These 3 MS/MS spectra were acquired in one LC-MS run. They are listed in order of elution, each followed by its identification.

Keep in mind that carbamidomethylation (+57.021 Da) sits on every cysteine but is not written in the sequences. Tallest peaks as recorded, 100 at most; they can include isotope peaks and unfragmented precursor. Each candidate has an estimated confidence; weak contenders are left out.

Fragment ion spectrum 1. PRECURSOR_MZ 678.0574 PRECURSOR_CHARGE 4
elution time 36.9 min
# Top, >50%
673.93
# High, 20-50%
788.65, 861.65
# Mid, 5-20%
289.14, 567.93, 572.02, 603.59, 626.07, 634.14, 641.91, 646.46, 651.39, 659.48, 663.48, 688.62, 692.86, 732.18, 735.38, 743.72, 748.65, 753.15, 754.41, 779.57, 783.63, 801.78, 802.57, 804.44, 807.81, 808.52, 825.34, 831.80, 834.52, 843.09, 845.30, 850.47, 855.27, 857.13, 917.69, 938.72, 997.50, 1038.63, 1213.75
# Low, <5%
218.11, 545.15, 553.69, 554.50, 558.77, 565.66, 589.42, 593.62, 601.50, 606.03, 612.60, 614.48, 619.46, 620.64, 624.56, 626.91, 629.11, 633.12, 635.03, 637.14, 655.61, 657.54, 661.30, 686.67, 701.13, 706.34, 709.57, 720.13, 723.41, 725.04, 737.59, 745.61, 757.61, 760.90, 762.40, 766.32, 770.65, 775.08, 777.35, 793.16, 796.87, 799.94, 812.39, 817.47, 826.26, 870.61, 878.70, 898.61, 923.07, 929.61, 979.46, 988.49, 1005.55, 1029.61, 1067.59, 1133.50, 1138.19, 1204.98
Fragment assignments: 845.30: y7 | 1005.55: y8 +C | 1133.50: y9 +Q | 753.15: y12++ +EEI | 857.13: y14++ +HA | 572.02: y14+++ | 938.72: y15++ +Y | 626.07: y15+++ | 807.81: y20+++ | 831.80: y21+++ +A | 850.47: y22+++ +G | 218.11: b2 +CG | 289.14: b3 +A | 634.14: b6 +CGK | 735.38: b7 +T | 997.50: b9 +VY | 567.93: b10++ +H | 1213.75: b21++ | 855.27: b22+++ +H | 754.41: y19+++ or b20-H2O+++ | 788.65: y13++ or b14++ | 673.93: parent-H2O++++ | 635.03: b6 isotope
Rank 1: CGACGKTVYHAEEIQCNGRSFHK (confidence 99%)
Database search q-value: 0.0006

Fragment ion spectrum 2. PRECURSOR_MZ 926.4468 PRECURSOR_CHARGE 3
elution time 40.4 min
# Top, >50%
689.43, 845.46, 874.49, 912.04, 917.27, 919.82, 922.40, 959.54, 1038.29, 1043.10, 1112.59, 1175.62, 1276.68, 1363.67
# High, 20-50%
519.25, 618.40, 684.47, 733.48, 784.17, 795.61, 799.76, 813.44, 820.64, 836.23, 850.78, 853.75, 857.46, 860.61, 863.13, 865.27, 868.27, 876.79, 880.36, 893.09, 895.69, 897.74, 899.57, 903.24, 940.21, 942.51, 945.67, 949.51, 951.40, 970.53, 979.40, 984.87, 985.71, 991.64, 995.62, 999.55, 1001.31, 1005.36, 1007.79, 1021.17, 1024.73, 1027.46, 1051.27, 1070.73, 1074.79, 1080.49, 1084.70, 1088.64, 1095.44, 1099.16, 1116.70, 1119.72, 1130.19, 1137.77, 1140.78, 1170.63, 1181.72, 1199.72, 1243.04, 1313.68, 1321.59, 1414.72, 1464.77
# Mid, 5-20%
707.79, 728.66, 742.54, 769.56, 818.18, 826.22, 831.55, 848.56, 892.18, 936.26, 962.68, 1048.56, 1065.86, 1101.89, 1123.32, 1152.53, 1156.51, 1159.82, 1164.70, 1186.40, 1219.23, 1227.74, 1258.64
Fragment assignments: 519.25: y4 | 618.40: y5 +V | 689.43: y6 +A | 845.46: y8 +GV | 959.54: y9 +N | 1088.64: y10 +E | 1175.62: y11 +S | 1276.68: y12 +T | 1363.67: y13 +S | 1464.77: y14 +T | 684.47: b6 | 813.44: b7 +E | 942.51: b8 +E | 999.55: b9 +G | 1112.59: b10 +L | 1199.72: b11 +S | 1313.68: b12 +N | 1414.72: b13 +T | 995.62: b19++ | 1080.49: b21++ +VA | 1130.19: b22++ +V | 742.54: b14-H2O++ | 1258.64: b24++ or y12-H2O
Rank 1: QLRSQAEEGLSNTSTSENGVAVQESR (confidence 98%)
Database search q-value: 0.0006

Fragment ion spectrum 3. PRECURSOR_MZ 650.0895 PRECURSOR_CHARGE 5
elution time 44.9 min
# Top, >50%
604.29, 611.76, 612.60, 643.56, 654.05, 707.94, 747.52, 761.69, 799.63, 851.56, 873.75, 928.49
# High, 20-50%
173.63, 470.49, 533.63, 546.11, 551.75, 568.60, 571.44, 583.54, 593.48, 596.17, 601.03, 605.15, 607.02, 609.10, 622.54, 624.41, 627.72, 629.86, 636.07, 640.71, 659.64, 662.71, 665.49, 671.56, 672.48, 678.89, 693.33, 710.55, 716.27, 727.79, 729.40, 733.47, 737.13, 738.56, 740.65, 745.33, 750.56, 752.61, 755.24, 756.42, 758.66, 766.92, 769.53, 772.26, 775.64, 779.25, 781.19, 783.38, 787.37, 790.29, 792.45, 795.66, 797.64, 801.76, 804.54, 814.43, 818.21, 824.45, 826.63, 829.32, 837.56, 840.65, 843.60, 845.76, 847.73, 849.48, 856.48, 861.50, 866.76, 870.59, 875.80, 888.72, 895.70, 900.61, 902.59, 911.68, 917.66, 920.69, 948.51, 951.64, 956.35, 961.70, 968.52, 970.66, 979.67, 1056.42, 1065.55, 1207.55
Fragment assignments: 583.54: y4 | 928.49: y7 +ESE | 1065.55: y8 +H | 1207.55: y10 +AA | 755.24: y13++ +TTV | 546.11: b4 | 826.63: b13++ | 920.69: b15++ +ST | 1056.42: b18++ +TVA
Rank 1: TCFHCMACRKALDSTTVAAHESEIYCK (confidence 99%)
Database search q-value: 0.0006

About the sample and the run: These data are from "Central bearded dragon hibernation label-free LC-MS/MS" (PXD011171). This one is from Pogona vitticeps. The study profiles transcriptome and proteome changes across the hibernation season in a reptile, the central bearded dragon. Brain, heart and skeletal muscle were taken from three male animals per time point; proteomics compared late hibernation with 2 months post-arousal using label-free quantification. Protein cleavage by trypsin. MS used: Orbitrap Fusion Lumos. Fragment masses are of low resolution, good to about 0.5 m/z.